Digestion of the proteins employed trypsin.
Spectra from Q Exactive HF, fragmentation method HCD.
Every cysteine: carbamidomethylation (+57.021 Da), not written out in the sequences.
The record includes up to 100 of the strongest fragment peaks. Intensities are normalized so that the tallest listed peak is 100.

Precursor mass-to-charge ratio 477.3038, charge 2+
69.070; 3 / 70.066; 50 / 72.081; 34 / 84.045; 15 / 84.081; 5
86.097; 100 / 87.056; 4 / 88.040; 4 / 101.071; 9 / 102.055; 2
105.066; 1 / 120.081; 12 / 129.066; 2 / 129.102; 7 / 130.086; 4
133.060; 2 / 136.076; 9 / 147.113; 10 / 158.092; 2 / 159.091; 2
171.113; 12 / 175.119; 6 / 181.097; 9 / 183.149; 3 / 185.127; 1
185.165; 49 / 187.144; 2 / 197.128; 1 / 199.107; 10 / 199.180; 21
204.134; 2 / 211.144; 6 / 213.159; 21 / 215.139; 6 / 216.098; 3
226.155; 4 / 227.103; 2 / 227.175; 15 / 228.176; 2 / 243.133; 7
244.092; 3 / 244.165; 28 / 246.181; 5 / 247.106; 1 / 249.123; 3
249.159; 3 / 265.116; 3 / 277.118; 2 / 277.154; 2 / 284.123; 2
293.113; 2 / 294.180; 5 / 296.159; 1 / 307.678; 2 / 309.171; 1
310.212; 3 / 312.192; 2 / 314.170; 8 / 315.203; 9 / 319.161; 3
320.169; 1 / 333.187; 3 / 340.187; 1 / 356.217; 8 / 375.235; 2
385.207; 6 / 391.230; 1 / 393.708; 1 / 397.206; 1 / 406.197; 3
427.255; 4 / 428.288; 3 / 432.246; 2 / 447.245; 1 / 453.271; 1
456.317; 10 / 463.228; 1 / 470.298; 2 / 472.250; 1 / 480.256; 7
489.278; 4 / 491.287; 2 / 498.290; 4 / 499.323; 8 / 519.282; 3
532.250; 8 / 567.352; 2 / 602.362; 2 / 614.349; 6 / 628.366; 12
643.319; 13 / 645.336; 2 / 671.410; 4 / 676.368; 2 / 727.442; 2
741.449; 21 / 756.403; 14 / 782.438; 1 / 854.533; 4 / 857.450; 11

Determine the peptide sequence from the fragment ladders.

Precursor neutral mass is 952.593 Da (m/z 477.3038, charge state 2+).

The y ladder begins at 19.018 (water plus a proton) and is read from the C-terminus:
y1 147.113: +128.095 = K
y2 244.165: +97.052 = P
y3 315.203: +71.038 = A
y4 428.288: +113.085 = L/I
y5 499.323: +71.035 = A
y6 628.366: +129.043 = E
y7 741.449: +113.083 = L/I
y8 854.533: +113.084 = L/I
How far from the last y ion to MH+? 99.07 = V

It matches VLLEALAPK, which is 952.596 Da by calculation. The masses do not tell L from I, so that choice is not read from the ladders.

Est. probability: 99%
Peak identities: 86.097 Imm-L/I | 70.066 Imm-P | 185.165 a2+ | 72.081 Imm-V | 244.165 y2+ | 199.180 int LL-CO | 213.159 b2+ | 741.449 y7+ | 227.175 int LL | 84.045 Imm-E-H2O | 628.366 y6+ | 147.113 y1+ | 315.203 y3+ | 499.323 y5+ | 314.170 int LEA | 356.217 int LLE | 129.102 y1-H2O+ | 243.133 int LE | 385.207 int EALA | 215.139 int LE-CO | 84.081 Imm-K-NH3 | 130.086 y1-NH3+ | 427.255 int LLEA | 226.155 y2-H2O+ | 854.533 y8+ | 428.288 y4+ | 102.055 Imm-E | 228.176 int LL 13C | 296.159 int LEA-H2O | 185.127 int AL